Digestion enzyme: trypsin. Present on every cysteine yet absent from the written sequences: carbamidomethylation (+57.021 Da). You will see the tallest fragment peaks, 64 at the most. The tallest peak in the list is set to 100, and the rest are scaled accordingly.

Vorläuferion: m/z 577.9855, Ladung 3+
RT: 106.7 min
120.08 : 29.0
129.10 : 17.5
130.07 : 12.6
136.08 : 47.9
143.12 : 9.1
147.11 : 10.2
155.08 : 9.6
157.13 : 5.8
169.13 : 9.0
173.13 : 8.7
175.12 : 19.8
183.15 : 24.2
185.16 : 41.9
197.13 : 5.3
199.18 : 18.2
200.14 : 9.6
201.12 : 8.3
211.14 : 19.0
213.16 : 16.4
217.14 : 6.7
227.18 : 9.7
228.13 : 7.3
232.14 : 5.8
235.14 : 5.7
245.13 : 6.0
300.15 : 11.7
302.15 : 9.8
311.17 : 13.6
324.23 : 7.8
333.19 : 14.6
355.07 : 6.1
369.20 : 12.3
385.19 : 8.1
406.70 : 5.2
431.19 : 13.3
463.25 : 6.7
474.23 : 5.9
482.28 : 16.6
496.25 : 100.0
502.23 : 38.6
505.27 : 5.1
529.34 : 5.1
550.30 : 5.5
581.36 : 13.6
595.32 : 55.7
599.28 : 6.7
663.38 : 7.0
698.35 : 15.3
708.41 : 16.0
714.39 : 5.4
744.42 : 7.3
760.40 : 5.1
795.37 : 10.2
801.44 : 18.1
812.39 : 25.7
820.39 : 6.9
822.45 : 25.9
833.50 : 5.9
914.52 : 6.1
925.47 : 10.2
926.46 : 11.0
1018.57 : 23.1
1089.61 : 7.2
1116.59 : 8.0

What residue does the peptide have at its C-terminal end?
Arginine (R)

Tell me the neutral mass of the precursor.
By the relation M = (m/z − 1.00728) × 3, M is 1730.935 Da.

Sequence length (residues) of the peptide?
Length: 16 residues.

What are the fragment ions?
175.12: y1; 333.19: y3; 496.25: y4; 595.32: y5; 708.41: y6; 822.45: y7; 1018.57: y9; 1089.61: y10; 760.40: y14²⁺; 213.16: b2; 714.39: b7; 185.16: a2; 155.08: internal-PG; 169.13: internal-VP-CO; 197.13: internal-VP; 200.14: internal-NL-CO; 228.13: internal-NL; 302.15: internal-PGF; 311.17: internal-PVN; 431.19: internal-PGFE; 502.23: internal-PGFEA; 120.08: F immonium; 136.08: Y immonium

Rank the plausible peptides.
LVPGFEAPVNLVYSAR (high)

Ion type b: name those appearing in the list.
b2 and b7.

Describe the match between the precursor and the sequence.
The calculated m/z is 577.9858, so the error is -0.5 ppm.

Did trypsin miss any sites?
None were missed.

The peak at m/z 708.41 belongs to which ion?
m/z 708.41 is due to y6, that is, the last 6 residues (LVYSAR), charge 1+.